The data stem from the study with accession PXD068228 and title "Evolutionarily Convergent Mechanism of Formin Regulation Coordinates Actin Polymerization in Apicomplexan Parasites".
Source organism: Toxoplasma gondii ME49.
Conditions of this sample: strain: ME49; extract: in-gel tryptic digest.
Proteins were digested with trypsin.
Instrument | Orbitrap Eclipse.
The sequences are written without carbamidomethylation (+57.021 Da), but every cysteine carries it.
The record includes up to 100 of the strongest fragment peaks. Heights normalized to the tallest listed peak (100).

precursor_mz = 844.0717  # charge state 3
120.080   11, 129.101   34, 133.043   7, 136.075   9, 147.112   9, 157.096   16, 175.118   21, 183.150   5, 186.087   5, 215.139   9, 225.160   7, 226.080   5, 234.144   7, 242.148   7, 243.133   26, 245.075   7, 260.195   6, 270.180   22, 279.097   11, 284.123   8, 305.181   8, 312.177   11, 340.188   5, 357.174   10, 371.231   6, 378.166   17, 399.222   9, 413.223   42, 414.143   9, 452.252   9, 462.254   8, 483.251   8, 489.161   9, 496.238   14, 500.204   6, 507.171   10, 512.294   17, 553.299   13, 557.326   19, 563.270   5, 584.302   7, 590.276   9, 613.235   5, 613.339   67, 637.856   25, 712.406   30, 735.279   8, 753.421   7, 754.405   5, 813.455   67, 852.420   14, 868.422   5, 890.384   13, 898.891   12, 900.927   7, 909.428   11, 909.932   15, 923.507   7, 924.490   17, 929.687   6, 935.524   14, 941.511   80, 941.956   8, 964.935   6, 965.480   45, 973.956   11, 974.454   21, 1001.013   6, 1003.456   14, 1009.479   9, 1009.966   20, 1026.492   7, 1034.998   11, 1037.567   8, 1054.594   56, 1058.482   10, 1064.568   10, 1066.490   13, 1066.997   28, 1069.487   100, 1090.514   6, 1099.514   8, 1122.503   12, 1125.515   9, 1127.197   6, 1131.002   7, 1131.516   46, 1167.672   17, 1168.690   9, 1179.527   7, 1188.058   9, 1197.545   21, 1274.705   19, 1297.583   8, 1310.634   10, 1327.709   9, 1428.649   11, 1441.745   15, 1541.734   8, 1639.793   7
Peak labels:
175.12  y_1 +R
312.18  y_2 +H
413.22  y_3 +T
512.29  y_4 +V
613.34  y_5 +T
712.41  y_6 +V
813.46  y_7 +T
941.51  y_8 +Q
1054.59  y_9 +L
1167.67  y_10 +L
1327.71  y_11 +C
1441.75  y_12 +N
909.43  y_15 2+ +DNM(ox)
973.96  y_16 2+ +E
1009.48  y_17 2+ +A
1066.49  y_18 2+ +N
1131.00  y_19 2+ +E
157.10  b_2 +GV
270.18  b_3 +L
399.22  b_4 +E
584.30  b_6 +NA
923.51  y_8-H2O
924.49  y_8-NH3
462.25  y_8-H2O 2+
1037.57  y_9-NH3
900.93  y_15-NH3 2+
941.96  y_16-CH4SO 2+
1122.50  y_19-NH3 2+
496.24  b_5-NH3
129.10  a_2
186.09  internal-NA
215.14  internal-LE-CO
242.15  internal-LQ
243.13  internal-LE
245.08  internal-ED
357.17  internal-LEN
133.04  imm. C(cam)
909.93  y_15 2+ M+1
974.45  y_16 2+ M+1
1067.00  y_18 2+ M+1
Candidate peptides:
- GVLENAEDNM(ox)NCLLQTVTVTHR | secure, 99%
Modified residues: oxidation on M10
Calculated mass: 2529.1952 Da
Error: -0.8 ppm
Share of listed intensity explained: 52%
Bonds covered: 18 of 21